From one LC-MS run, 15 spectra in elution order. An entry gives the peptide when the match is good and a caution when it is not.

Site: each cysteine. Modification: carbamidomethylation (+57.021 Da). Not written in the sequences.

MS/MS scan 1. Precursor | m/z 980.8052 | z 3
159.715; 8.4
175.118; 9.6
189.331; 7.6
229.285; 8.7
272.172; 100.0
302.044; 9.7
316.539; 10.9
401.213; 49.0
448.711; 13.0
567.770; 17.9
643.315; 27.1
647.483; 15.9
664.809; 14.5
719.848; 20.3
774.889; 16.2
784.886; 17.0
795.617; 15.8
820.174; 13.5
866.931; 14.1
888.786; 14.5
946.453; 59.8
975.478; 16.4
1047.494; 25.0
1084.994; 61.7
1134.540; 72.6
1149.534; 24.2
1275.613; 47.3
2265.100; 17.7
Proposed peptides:
* VTGTHFKPSTSGSSSSSGLSTGSGTKDEPR at M+1 (confidence 90%)
Assigned peaks:
y1	175.118
y2	272.172
y3	401.213
y11++	567.770
b6	643.315
y9	946.453
y10	1047.494
y23++	1084.994
y11	1134.540

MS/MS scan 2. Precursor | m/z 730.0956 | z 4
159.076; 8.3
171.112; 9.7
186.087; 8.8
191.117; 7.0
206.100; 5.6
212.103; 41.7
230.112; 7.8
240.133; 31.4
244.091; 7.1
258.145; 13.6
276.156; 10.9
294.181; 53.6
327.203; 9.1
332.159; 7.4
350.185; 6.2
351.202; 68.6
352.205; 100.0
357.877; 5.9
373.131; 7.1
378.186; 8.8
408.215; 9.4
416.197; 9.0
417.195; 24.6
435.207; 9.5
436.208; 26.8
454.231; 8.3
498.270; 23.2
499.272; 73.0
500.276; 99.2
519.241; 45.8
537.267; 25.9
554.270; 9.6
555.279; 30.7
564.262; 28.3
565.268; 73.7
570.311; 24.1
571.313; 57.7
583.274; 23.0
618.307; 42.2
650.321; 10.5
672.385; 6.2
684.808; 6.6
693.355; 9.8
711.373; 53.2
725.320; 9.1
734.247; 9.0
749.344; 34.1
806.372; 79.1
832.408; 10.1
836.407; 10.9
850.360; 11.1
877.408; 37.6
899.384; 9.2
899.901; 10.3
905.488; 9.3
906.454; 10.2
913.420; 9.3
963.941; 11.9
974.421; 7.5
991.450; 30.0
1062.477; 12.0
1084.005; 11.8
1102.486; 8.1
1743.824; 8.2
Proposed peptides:
* LKGLATEGKDHCHGWYANAGMVNEEK at M+2 (confidence 90%)
Assigned peaks:
y2-H2O	258.145
y2	276.156
b10-H2O++	498.270
y4	519.241
y5	618.307
y6	749.344
y7	806.372
y8	877.408
y9-NH3	974.421
y9	991.450
y10	1062.477
b20++	1084.005

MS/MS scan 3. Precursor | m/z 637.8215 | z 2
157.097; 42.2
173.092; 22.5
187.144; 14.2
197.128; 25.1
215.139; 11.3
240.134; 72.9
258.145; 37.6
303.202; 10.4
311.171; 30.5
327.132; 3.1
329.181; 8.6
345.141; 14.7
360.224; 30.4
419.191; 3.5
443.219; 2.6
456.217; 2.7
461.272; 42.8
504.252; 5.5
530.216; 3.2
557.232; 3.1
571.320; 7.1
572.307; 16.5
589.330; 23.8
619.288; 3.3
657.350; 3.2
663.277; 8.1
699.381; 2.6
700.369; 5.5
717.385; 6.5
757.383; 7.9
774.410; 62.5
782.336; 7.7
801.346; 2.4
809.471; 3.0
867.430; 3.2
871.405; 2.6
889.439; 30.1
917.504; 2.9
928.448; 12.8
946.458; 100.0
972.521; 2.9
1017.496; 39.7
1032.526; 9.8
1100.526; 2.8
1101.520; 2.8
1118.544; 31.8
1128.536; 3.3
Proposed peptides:
* (+43.01)-ITAGDGQQTGGVK (confidence 85%)
Assigned peaks:
b1	157.097
int TA	173.092
b2-H2O	240.134
b2	258.145
y3	303.202
b3-H2O	311.171
b3	329.181
int TAGD	345.141
y4	360.224
y5	461.272
y6-H2O	571.320
y6-NH3	572.307
y6	589.330
y7-H2O	699.381
y7-NH3	700.369
y7	717.385
y8-NH3	757.383
y8	774.410
y9	889.439
y10-H2O	928.448
y10	946.458
y11	1017.496
y12-H2O	1100.526
y12-NH3	1101.520
y12	1118.544
b12	1128.536

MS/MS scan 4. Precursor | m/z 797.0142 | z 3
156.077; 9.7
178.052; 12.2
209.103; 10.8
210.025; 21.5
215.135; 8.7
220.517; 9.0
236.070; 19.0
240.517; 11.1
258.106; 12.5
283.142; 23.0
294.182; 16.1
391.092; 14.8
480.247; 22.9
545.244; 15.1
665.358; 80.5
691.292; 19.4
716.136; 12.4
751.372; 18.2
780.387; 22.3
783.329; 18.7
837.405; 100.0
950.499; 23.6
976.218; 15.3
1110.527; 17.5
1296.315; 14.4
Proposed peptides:
* QEEKGPMMSCTCLGN(+0.98)GKGEFK (confidence 85%)
Assigned peaks:
b2	258.106
y2	294.182
y4	480.247
y6	665.358
y7	780.387
b7-NH3	783.329
y8	837.405
y9	950.499
y10	1110.527

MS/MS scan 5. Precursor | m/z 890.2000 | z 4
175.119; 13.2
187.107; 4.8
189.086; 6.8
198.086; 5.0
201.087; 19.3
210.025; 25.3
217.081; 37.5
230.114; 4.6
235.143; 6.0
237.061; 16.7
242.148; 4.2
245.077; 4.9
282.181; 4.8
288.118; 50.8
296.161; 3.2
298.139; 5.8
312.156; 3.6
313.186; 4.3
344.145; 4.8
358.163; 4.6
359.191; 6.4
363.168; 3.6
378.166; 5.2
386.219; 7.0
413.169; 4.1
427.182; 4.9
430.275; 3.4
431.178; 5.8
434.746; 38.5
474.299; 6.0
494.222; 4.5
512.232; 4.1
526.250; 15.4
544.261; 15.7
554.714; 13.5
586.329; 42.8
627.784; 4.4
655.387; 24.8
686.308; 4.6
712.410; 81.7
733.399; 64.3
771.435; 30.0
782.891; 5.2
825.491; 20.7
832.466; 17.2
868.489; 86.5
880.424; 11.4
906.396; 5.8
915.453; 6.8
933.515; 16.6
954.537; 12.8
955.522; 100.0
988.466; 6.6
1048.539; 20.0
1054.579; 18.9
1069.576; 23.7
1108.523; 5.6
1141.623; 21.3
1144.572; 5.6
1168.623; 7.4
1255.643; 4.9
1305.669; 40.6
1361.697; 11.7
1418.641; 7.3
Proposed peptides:
* SEAVTQSQLEEVKTQNSDLQAQSVSPPAELSVR at M+2 (confidence 70%)
* SEAVTQSQLEEVKTQN(+0.98)SDLQAQSVSPPAELSVR at M+1 (confidence 10%)
The extra dalton could be deamidation or an isotope peak.
Assigned peaks, assuming the first:
y1	175.119
int SV	187.107
a2	189.086
int EA	201.087
b2	217.081
int TQ	230.114
int QL	242.148
b3	288.118
int PAE	298.139
int LQA	313.186
y7++	386.219
y8++	434.746
y4	474.299
y5-NH3	586.329
b7-NH3	686.308
y7	771.435
y8	868.489
y9	955.522
y10	1054.579
b20++	1108.523
y11	1141.623
y22-H2O++	1168.623

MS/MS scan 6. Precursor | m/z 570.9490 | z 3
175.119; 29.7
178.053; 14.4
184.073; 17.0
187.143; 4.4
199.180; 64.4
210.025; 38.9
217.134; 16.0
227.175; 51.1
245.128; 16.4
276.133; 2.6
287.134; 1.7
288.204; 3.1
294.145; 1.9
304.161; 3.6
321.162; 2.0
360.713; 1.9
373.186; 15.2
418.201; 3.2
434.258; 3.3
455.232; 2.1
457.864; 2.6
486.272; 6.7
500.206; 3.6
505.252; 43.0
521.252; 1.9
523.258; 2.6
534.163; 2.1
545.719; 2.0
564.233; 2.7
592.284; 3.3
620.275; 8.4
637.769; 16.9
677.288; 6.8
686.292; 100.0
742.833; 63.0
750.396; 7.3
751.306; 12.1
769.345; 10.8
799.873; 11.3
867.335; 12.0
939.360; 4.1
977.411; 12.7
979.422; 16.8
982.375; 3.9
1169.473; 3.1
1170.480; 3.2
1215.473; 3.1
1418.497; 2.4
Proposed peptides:
* LLLPFQPEMDGCIR and a sodium ion in place of a proton (+21.982 Da), position not fixed by the fragments (confidence 90%)
Assigned peaks:
y1	175.119
a2	199.180
int PF-CO	217.134
b2	227.175
int PF	245.128
int FQ	276.133
y2	288.204
int PFQ	373.186
y11+++	457.864
int LPFQ	486.272
y8++	500.206
y4	505.252
y9++	564.233
y5	620.275
y10++	637.769
y11-H2O++	677.288
y11++	686.292
y12++	742.833
y8-NH3	982.375

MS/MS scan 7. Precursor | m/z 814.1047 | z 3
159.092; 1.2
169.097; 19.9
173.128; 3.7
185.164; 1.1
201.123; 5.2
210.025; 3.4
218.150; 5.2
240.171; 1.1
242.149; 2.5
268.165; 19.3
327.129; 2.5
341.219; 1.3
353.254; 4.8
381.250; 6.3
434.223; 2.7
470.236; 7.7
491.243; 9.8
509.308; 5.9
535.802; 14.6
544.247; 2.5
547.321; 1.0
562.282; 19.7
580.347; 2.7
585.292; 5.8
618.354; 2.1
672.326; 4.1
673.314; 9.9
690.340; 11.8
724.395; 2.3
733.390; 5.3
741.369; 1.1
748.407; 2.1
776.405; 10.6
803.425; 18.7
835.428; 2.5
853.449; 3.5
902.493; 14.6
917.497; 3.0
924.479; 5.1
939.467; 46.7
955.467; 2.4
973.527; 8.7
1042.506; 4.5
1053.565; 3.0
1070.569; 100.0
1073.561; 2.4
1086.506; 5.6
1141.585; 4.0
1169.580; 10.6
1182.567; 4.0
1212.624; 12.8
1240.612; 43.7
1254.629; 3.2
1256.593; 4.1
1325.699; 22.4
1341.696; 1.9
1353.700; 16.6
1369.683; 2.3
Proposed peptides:
* QNTPRPVYMVAIPAVIQAGSEAK (confidence 90%)
Assigned peaks:
int PA	169.097
y2-NH3	201.123
y2	218.150
int IQ	242.149
int PAV	268.165
b3-NH3	327.129
int VIQ	341.219
int VAIP	381.250
y4	434.223
b8-NH3++	470.236
y5	491.243
int PAVIQ	509.308
y6	562.282
int PAVIQA	580.347
b10-NH3++	585.292
y7-H2O	672.326
y7-NH3	673.314
y7	690.340
b7-NH3	776.405
y8	803.425
y9	902.493
b8-NH3	939.467
y10	973.527
y11-NH3	1053.565
b10-NH3	1169.580
b11-NH3	1240.612
b12-NH3	1353.700

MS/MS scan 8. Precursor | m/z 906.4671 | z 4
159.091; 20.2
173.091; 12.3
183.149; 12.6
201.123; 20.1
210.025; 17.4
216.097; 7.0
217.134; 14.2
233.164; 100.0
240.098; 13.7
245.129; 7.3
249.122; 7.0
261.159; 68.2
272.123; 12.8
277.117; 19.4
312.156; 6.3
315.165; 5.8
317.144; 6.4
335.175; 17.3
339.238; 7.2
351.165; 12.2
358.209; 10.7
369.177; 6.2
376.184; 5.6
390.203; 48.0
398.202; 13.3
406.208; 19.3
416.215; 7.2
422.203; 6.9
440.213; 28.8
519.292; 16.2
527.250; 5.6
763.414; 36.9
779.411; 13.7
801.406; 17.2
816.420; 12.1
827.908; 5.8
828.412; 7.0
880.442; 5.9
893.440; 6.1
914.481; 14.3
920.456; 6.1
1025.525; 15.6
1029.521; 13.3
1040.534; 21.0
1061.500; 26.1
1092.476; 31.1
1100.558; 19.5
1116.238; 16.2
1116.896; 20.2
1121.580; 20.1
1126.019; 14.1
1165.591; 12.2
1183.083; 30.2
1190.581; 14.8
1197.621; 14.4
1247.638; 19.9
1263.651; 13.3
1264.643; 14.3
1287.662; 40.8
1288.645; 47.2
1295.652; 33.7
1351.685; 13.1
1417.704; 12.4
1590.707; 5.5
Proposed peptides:
* LFEVTSAGVKPIP(+15.99)SLVEDRIDVSECTPFLAGMK at M+1 (confidence 50%)
* LFEVTSAGVKPIPSLVEDRIDVSECTPFLAGM(+15.99)K at M+1 (confidence 15%)
* LFEVTSAGVKPIPSLVEDRIDVSECTP(+15.99)FLAGMK at M+1 (confidence 15%)
The site of the modification is ambiguous.
Assigned peaks, assuming the first:
int SAG	216.097
a2	233.164
b2	261.159
int SAGV	315.165
int TSAG	317.144
y3	335.175
int KPI	339.238
int PFL	358.209
int FEV	376.184
b3	390.203
y4	406.208
y5	519.292
y7	763.414
y21++	1190.581
y23++	1295.652

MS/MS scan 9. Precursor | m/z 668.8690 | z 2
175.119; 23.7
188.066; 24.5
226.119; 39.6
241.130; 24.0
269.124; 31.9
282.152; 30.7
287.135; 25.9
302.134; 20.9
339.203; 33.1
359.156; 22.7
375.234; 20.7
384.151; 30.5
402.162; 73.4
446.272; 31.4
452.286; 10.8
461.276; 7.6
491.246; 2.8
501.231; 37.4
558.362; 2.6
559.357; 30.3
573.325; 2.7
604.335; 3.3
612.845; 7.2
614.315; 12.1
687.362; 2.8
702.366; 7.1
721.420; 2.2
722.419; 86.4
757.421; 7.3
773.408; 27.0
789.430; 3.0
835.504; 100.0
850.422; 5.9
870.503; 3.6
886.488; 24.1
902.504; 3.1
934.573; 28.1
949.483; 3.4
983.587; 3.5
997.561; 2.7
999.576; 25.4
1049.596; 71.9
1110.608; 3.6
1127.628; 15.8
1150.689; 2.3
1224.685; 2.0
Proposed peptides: no reliable match

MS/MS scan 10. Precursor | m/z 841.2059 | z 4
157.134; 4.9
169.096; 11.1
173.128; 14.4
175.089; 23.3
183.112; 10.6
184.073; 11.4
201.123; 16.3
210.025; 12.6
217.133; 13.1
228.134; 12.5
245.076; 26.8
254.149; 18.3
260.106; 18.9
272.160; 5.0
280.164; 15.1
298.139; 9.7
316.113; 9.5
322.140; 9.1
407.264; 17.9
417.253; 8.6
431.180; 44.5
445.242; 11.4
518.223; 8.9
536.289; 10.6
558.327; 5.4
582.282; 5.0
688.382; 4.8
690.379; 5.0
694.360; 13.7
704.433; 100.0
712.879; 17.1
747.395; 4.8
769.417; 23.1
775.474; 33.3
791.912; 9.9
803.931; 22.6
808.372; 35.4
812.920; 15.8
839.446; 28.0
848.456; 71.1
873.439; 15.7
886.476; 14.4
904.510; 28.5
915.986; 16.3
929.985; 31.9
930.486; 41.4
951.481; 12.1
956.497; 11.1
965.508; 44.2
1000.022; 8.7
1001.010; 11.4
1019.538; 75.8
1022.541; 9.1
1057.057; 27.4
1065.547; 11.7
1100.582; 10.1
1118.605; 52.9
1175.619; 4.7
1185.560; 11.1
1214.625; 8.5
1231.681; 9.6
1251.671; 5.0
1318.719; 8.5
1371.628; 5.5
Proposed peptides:
* SAYSSLKRPYSLAISAYALSLVDEAPSLFLK at M+1 (confidence 90%)
Assigned peaks:
int AP	169.096
int SL-CO	173.128
int SL-H2O	183.112
int SL	201.123
int DE	245.076
int SLA-H2O	254.149
int SLA	272.160
int EAP	298.139
int DEA	316.113
b3	322.140
y3	407.264
int PSLF	445.242
int PSLFL	558.327
y6	704.433
b13++	712.879
b14++	769.417
y7	775.474
b15-H2O++	803.931
b16-H2O++	839.446
b16++	848.456
y8	904.510
b17++	929.985
b17++ iso1	930.486
b18-H2O++	956.497
b18++	965.508
y9	1019.538
b20-NH3++	1057.057
y10-H2O	1100.582
y10	1118.605
y11	1231.681
y12	1318.719

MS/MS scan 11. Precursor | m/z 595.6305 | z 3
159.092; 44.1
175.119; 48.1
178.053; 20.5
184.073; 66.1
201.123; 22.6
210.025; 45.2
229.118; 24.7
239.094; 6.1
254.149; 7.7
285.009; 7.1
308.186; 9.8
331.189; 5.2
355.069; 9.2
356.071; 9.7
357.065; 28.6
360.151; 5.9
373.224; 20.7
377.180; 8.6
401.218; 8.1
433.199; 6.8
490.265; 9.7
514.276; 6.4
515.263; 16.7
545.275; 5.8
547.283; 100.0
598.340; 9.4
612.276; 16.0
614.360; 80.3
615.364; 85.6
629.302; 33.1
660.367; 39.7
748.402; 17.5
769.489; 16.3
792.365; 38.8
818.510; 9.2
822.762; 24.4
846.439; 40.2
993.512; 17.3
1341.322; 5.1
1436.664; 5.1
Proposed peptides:
* (+26.02)-IGGFNNYFWIGLSDR (confidence 80%)
Assigned peaks:
imm W	159.092
y1	175.119
int LS	201.123
b3	254.149
y3-NH3	360.151
a4	373.224
y3	377.180
b4	401.218
y4	490.265
b5	515.263
y5	547.283
b6-NH3	612.276
b6	629.302
y6	660.367
b7	792.365
y7	846.439
y8	993.512

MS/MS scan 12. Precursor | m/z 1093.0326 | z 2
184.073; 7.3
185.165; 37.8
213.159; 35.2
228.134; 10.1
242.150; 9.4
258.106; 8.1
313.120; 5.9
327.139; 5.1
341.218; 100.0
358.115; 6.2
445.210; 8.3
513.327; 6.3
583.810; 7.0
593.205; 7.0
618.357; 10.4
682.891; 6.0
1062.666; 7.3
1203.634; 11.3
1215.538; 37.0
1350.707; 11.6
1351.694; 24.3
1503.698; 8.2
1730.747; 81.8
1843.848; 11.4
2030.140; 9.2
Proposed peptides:
* VQLIELENM(+15.99)ETDEYKWK at M+1 (confidence 20%)
* VQLLELENM(+15.99)ETDEYKWK at M+1 (confidence 20%)
I/L variants: identical fragment masses.
Assigned peaks, assuming the first:
b2	228.134
int QL	242.150
b3	341.218
y13	1730.747
y14	1843.848

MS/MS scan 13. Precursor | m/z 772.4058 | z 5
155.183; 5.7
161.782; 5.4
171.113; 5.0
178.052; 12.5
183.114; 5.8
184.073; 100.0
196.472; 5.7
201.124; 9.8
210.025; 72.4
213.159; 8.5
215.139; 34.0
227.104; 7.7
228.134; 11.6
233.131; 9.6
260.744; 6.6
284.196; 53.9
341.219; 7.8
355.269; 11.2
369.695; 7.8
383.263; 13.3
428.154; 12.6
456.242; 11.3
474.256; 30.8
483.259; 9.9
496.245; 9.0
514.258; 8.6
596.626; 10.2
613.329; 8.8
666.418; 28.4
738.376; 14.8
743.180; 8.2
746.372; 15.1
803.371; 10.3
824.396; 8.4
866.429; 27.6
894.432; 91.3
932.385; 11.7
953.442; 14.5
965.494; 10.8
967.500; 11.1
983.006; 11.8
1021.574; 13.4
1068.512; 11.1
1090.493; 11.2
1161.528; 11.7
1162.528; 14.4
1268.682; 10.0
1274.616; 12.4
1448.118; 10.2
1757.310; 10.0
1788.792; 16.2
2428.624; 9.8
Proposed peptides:
* LAVVPEMAPLVQVLVYSM(+15.99)LPSETVIAHSMNFPTEK at M+1 (confidence 80%)
* LAVVPEM(+15.99)APLVQVLVYSMLPSETVIAHSMNFPTEK at M+1 (confidence 5%)
The site of the modification is ambiguous.
Assigned peaks, assuming the first:
b3	284.196
int LVQ	341.219
a4	355.269
b4	383.263
y4-H2O	456.242
y4	474.256
y16+++	596.626
y16++	894.432
y8	953.442
b10	1021.574
y9	1090.493
y10	1161.528
y10 iso1	1162.528
y11	1274.616

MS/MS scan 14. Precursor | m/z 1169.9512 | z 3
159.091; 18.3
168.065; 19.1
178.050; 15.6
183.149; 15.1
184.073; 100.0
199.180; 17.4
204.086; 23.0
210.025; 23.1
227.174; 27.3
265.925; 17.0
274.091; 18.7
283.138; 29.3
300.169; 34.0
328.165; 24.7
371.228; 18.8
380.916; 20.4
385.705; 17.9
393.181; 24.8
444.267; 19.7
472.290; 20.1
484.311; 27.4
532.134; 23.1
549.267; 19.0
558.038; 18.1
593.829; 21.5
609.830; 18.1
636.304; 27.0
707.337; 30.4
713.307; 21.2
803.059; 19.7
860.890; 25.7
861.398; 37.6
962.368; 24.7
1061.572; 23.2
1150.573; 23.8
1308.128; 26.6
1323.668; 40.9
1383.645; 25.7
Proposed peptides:
* VITAVGNTIKDILEVNEDLSSFSAVALASGVMDK at M+1 (confidence 55%)
Assigned peaks:
y3	393.181
b5	484.311
y5	549.267
y6	636.304
y7	707.337
y11	1061.572

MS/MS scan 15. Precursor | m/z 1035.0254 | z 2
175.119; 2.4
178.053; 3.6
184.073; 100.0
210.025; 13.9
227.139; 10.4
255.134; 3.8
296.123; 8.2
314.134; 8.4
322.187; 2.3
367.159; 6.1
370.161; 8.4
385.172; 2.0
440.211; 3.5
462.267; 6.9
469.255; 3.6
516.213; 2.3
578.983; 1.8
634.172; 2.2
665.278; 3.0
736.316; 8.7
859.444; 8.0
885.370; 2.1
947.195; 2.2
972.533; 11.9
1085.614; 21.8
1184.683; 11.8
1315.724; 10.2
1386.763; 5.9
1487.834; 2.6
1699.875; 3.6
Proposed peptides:
* (+26.02)-DLDPDTAMVLINYIFFR (confidence 85%)
Assigned peaks:
y1	175.119
a2	227.139
b2	255.134
int PDT-H2O	296.123
int PDT	314.134
y2	322.187
b3	370.161
int PDTA	385.172
y3	469.255
int PDTAM	516.213
b6-H2O	665.278
b7-H2O	736.316
y6	859.444
b8	885.370
y7	972.533
y8	1085.614
y9	1184.683
y10	1315.724
y11	1386.763
y14	1699.875

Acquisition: Organism of origin: Salmo salar. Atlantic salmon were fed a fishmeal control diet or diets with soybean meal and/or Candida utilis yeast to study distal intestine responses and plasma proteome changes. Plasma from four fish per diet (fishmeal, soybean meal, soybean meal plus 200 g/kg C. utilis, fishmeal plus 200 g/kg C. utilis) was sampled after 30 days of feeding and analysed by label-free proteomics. Proteolytic enzyme: trypsin. What were the spectra measured on? Q Exactive.